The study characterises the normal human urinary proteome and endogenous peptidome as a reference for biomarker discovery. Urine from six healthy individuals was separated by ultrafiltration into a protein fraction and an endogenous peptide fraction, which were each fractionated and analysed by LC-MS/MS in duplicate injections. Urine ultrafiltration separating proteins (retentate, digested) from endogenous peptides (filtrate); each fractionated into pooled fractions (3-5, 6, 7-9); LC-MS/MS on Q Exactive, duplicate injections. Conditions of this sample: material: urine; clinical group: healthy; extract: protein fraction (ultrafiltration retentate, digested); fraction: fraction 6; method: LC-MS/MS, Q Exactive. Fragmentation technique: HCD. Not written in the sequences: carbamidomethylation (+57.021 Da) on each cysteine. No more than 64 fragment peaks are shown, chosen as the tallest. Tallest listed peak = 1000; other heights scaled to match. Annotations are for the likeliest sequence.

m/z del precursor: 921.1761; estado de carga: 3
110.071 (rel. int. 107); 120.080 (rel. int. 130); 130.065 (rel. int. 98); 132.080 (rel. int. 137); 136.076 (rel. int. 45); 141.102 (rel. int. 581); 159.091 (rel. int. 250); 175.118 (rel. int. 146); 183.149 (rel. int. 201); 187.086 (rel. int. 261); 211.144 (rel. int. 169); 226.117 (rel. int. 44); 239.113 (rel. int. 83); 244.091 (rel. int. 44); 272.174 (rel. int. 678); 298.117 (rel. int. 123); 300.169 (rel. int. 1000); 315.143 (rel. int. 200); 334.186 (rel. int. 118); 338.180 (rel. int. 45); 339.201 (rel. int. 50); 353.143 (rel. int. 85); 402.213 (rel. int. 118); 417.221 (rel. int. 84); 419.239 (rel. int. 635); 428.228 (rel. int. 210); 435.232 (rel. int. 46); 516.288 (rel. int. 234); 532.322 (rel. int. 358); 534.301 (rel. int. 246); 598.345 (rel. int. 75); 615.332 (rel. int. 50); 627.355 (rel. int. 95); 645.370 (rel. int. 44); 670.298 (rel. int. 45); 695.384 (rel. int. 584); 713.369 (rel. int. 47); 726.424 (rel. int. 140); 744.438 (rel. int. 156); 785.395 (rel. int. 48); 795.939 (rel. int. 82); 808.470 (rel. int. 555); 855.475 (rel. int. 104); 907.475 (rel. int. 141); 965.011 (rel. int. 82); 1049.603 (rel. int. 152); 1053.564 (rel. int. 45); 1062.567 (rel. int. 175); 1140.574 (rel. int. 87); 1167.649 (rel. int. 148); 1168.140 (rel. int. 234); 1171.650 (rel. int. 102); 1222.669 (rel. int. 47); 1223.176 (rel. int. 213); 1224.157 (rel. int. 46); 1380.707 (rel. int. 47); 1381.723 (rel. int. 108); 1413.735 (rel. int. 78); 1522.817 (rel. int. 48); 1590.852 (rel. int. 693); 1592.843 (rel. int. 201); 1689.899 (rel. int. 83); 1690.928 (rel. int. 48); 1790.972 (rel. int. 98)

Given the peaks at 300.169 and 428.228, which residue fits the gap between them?
The residue matching the gap of 128.059 is glutamine (Q), residue mass 128.059.

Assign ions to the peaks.
110.071 Imm-H, 120.080 Imm-F, 136.076 Imm-Y, 159.091 Imm-W, 175.118 y(1), 183.149 int. PI-CO, 211.144 int. PI, 226.117 int. QP, 239.113 int. HT, 244.091 int. DQ, 272.174 a(2), 300.169 b(2), 315.143 int. WQ, 334.186 int. PVH, 338.180 int. VHT, 339.201 int. QPI, 402.213 y(3)-NH3, 419.239 y(3), 428.228 b(3), 435.232 int. PVHT, 532.322 y(4), 534.301 int. PVHTV, 645.370 int. PIPVHT, 670.298 int. PLSEDQ, 695.384 y(5), 795.939 y(13)^2, 808.470 y(6), 1049.603 y(8), 1053.564 y(18)-H2O^2, 1062.567 y(18)^2, 1167.649 y(20)^2, 1171.650 b(10), 1222.669 y(21)-H2O^2, 1223.176 y(21)-NH3^2, 1380.707 y(11), 1590.852 y(13), 1689.899 y(14), 1790.972 y(15)

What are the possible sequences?
LWQPIPVHTVPLSEDQLLYLPFR
Certainty: 99%

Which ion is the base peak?
At m/z 300.169: b(2), corresponding to the first 2 residues (LW), charge 1+.

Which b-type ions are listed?
b2, b3 and b10.